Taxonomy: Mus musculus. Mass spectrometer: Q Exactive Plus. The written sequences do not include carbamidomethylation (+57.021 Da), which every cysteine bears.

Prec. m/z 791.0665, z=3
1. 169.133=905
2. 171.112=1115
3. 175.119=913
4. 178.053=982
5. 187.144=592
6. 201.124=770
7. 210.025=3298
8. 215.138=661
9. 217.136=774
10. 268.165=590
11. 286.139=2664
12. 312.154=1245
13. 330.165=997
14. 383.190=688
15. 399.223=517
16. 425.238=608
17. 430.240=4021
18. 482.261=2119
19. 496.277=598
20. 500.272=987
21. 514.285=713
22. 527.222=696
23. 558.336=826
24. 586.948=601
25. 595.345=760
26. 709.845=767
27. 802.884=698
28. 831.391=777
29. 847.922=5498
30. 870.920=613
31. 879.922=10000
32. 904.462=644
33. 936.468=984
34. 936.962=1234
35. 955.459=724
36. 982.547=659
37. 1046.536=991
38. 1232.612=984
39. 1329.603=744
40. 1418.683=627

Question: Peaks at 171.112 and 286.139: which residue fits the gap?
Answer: The gap comes to 115.027. The residue that fits is aspartate (D), residue mass 115.027.

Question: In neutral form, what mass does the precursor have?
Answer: 2370.178 Da, which is the difference m/z − 1.00728 multiplied by 3.

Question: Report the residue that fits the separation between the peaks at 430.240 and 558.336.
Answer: Measured gap 128.096 versus residue mass 128.095: a match to lysine (K).

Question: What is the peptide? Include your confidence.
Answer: AVDLTLPGWGEWGGM[+15.9949]NLKPSAR (99%)

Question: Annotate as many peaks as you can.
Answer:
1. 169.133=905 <n/a>
2. 171.112=1115 <b2>
3. 175.119=913 <y1>
4. 178.053=982 <n/a>
5. 187.144=592 <internal-LT-CO>
6. 201.124=770 <n/a>
7. 210.025=3298 <n/a>
8. 215.138=661 <internal-LT>
9. 217.136=774 <n/a>
10. 268.165=590 <internal-LPG>
11. 286.139=2664 <b3>
12. 312.154=1245 <internal-DLT-H2O>
13. 330.165=997 <internal-DLT>
14. 383.190=688 <n/a>
15. 399.223=517 <b4>
16. 425.238=608 <n/a>
17. 430.240=4021 <y4>
18. 482.261=2119 <b5-H2O>
19. 496.277=598 <n/a>
20. 500.272=987 <b5>
21. 514.285=713 <n/a>
22. 527.222=696 <internal-PGWGE>
23. 558.336=826 <y5>
24. 586.948=601 <n/a>
25. 595.345=760 <b6-H2O>
26. 709.845=767 <y13²⁺>
27. 802.884=698 <y14²⁺>
28. 831.391=777 <y15²⁺>
29. 847.922=5498 <y16-CH4SO²⁺>
30. 870.920=613 <y16-H2O²⁺>
31. 879.922=10000 <y16²⁺>
32. 904.462=644 <y17-CH4SO²⁺>
33. 936.468=984 <y17²⁺>
34. 936.962=1234 <y17²⁺ 13C>
35. 955.459=724 <n/a>
36. 982.547=659 <y10-CH4SO>
37. 1046.536=991 <y10>
38. 1232.612=984 <y11>
39. 1329.603=744 <n/a>
40. 1418.683=627 <y13>